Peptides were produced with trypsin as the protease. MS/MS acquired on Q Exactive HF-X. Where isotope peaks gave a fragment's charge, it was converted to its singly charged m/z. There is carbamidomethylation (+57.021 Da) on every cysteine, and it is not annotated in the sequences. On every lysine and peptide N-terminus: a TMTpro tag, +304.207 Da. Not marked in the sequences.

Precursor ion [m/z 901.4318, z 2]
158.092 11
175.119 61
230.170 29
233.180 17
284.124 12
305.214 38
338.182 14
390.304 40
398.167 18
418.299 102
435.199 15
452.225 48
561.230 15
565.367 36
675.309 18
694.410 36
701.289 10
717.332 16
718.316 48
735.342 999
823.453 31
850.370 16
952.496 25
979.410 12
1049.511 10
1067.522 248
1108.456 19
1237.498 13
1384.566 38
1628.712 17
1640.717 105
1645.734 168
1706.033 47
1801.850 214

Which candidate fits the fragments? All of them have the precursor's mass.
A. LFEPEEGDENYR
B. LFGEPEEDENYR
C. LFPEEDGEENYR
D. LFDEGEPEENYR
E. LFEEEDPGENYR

Choose E, LFEEEDPGENYR. The counts of b and y ions that match are 9 for A, 7 for B, 7 for C, 7 for D and 15 for E.

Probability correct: 99%
Fragment annotation:
| m/z | ion |
|---|---|
| 175.119 | y1 |
| 338.182 | y2 |
| 452.225 | y3 |
| 735.342 | y6 |
| 850.370 | y7 |
| 979.410 | y8 |
| 1108.456 | y9 |
| 1237.498 | y10 |
| 1384.566 | y11 |
| 418.299 | b1 |
| 565.367 | b2 |
| 694.410 | b3 |
| 823.453 | b4 |
| 952.496 | b5 |
| 1067.522 | b6 |
| 158.092 | y1-NH3 |
| 435.199 | y3-NH3 |
| 717.332 | y6-H2O |
| 718.316 | y6-NH3 |
| 1049.511 | b6-H2O |
| 390.304 | a1 |
| 1801.850 | precursor |
| 284.124 | int. PGE |
| 398.167 | int. PGEN |
| 561.230 | int. PGENY |
| 305.214 | cleaved tag |